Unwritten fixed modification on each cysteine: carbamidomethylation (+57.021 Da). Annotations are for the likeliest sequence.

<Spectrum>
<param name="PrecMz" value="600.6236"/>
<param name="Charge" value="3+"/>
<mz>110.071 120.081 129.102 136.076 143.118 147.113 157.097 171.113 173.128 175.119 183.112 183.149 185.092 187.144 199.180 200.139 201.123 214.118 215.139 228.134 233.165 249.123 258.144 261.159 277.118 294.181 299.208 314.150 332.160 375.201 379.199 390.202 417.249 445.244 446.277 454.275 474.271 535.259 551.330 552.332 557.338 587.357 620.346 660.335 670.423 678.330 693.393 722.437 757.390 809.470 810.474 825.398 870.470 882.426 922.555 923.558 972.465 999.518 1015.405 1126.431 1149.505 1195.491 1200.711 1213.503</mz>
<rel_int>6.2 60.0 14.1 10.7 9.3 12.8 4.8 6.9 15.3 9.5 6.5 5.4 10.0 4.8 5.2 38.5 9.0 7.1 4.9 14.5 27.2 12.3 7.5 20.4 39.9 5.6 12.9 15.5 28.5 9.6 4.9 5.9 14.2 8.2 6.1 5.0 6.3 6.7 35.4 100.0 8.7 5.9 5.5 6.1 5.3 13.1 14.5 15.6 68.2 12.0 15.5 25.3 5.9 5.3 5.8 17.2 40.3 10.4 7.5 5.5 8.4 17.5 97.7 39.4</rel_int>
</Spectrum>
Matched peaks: F immonium 120.081, y1-H2O 129.102, y1 147.113, a2 233.165, b2 261.159, y2 294.181, b4 417.249, a5 446.277, b5 474.271, b6 587.357, y8 1015.405, y10-CH4SO 1149.505, y10-H2O 1195.491, y10 1213.503
Sequences that fit:
* IFVGGIPTSM[Oxidation]NEDEFK [fairly confident]
Modifications: oxidation on M10 | Molecular formula: C80H122N18O27S | Precursor mass error: +2.3 ppm | Share of listed intensity explained: 23% | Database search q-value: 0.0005 | Measured neutral mass: 1798.849 Da | Stretches of unproven order: I1-F2, V3-G4, P7-T8, S9-E14

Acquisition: Organism of origin: Nicotiana benthamiana. Sample conditions: material: leaf nuclear fractions and isolated Cajal bodies; extract: fluorescence-activated sorted nuclei and particles, crosslink reversed; method: label-free, Orbitrap Exploris 480, top20 HCD; pooled peak list. Proteins were digested with trypsin. The peak lists were processed by MaxQuant, which moves fragments of known charge to their 1+ m/z.